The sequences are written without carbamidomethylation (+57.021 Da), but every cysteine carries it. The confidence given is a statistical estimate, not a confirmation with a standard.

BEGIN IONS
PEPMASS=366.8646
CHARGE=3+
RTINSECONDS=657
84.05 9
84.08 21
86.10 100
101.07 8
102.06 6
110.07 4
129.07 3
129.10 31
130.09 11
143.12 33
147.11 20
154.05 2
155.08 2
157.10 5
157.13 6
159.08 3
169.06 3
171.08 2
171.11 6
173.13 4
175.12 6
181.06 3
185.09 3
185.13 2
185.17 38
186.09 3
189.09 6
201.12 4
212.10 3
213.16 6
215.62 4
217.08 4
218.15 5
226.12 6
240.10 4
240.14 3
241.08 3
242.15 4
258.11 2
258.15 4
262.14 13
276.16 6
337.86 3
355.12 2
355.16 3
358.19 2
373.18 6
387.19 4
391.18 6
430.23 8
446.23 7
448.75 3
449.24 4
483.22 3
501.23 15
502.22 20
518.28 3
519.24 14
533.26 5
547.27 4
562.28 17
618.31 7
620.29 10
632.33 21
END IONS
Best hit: SPQEVKPGEK (good)
Molecular formula: C47H79N13O17
Theoretical neutral mass: 1097.5717 Da
Bond coverage: 5 of 9
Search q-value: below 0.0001
Taxon: Homo sapiens
Residues the ladder does not order: Q3-K6, P7-G8
Fragment annotation: immonium E-H2O = 84.05 | immonium K-NH3 = 84.08 | immonium Q = 101.07 | immonium E = 102.06 | y1-H2O = 129.10 | y1-NH3 = 130.09 | y1 = 147.11 | a2 = 157.10 | b2 = 185.09 | y4^2 = 215.62 | y2-H2O = 258.15 | y2 = 276.16 | y9^3 = 337.86 | y4 = 430.23 | y8-H2O^2 = 448.75 | y8-NH3^2 = 449.24

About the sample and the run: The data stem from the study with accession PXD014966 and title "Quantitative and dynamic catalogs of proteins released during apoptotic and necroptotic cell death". Sample species: Homo sapiens. The sample: time: 3 h; method: label-free. Protease used: trypsin. Acquired with HCD fragmentation.